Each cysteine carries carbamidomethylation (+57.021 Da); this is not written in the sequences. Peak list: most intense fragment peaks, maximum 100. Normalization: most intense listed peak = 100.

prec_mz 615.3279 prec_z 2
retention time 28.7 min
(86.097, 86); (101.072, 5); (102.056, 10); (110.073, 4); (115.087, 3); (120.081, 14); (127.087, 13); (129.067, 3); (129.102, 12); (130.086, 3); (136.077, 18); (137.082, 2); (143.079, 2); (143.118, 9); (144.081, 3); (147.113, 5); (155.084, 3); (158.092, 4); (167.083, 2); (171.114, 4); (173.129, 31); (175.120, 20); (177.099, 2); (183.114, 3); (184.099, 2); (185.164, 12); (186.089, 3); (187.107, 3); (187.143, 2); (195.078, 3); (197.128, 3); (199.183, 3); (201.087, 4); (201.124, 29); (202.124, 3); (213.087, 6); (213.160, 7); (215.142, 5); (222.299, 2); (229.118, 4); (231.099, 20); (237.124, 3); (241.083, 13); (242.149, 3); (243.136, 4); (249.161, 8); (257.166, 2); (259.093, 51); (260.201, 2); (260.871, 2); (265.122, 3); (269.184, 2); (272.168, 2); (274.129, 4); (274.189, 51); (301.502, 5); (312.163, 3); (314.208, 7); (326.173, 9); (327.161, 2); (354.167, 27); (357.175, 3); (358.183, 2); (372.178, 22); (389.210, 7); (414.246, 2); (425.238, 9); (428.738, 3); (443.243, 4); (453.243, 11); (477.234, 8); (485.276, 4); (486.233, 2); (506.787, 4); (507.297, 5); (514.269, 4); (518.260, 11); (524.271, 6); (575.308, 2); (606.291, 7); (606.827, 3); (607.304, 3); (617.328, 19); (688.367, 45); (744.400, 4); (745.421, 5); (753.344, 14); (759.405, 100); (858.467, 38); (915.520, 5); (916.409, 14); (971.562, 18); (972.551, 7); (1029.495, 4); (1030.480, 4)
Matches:
- EELVAAVEDVR | 99%
Chemical formula: C52H88N14O20; Theoretical neutral mass: 1228.6299 Da; Error: +9.2 ppm; Share of listed intensity explained: 64%; Backbone bonds with an ion: 8 of 10; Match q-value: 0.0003; Observed mass: 1228.641 Da
Explained peaks:
Imm-L/I	86.10
a1	102.06
VA-CO internal	143.12
y1-NH3	158.09
VA internal	171.11
y1	175.12
LV-CO internal	185.16
VE-CO internal	201.12
LV internal	213.16
EL-CO internal	215.14
VE internal	229.12
a2	231.10
b2-H2O	241.08
VAA internal	242.15
EL internal	243.14
y2-NH3	257.17
b2	259.09
y2	274.19
b3-H2O	354.17
b3	372.18
y4	518.26
b5-H2O	524.27
y5	617.33
y6	688.37
y7	759.41
y8	858.47
y9	971.56

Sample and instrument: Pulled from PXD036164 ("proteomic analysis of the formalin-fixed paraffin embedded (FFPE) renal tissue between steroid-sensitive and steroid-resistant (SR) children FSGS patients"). Sample origin: Homo sapiens. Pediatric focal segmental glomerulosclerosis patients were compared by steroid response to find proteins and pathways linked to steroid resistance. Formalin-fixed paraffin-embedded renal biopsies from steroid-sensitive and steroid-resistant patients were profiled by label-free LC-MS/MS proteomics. Sample details: material: kidney biopsy, formalin-fixed paraffin-embedded; clinical group: focal segmental glomerulosclerosis (children). Digestion protease: trypsin. Measured on Q Exactive HF (HCD).